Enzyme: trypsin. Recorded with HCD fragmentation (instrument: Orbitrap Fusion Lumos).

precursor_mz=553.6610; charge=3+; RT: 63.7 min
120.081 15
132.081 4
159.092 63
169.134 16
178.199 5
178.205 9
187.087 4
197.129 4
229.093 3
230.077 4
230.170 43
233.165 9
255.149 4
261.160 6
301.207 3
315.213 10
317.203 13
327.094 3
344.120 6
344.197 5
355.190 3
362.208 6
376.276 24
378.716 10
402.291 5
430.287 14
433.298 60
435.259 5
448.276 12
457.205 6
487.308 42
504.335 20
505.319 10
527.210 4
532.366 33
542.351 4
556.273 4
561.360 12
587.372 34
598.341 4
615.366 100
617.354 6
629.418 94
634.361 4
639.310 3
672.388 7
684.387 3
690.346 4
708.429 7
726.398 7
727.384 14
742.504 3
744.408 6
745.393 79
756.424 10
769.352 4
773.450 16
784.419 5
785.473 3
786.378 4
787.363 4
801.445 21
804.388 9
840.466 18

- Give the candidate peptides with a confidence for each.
  IFTVDNNLLPVGK[TMT6plex]
Certainty: secure, 99%

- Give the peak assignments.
  y1 = 376.28 | y2 = 433.30 | y3 = 532.37 | y4 = 629.42 | y4 2+ = 315.21 | y5 = 742.50 | y12 2+ = 773.45 | b2 = 261.16 | b3 = 362.21 | b6 = 690.35 | b7 = 804.39 | b3-H2O = 344.20 | b7-H2O = 786.38 | b7-NH3 = 787.36 | a2 = 233.17 | int(DNN) = 344.12 | int(DNNL) = 457.21 | Imm-F = 120.08 | intact tag = 230.17

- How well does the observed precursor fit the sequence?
  The expected m/z is 553.6608, making the error +0.3 ppm.